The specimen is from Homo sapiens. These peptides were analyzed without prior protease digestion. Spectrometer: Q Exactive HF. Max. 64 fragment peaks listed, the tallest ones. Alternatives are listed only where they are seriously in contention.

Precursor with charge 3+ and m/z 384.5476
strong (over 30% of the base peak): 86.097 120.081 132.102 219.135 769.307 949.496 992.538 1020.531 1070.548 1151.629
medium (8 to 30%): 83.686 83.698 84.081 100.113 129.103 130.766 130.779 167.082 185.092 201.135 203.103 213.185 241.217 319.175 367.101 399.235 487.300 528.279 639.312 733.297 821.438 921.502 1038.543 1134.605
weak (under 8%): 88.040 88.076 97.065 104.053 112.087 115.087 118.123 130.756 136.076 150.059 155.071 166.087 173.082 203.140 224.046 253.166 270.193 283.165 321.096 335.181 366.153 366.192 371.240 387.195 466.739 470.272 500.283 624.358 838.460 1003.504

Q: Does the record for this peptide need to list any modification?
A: None to report.

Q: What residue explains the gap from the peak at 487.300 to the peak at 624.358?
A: The gap amounts to 137.058; the matching residue is histidine (H) at residue mass 137.059.

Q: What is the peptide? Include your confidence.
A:
1. IREEHRQAL	almost certain

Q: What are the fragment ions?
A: 86.097 [L/I immonium], 112.087 [R-NH3 immonium], 132.102 [y1], 203.140 [y2], 253.166 [b2-NH3], 270.193 [b2], 371.240 [a3], 399.235 [b3], 466.739 [b7-NH3^2], 470.272 [y4-NH3], 487.300 [y4], 500.283 [a4], 528.279 [b4], 624.358 [y5], 821.438 [b6], 921.502 [a7], 949.496 [b7], 992.538 [a8], 1003.504 [b8-NH3], 1020.531 [b8], 1038.543 [y8], 1151.629 [precursor]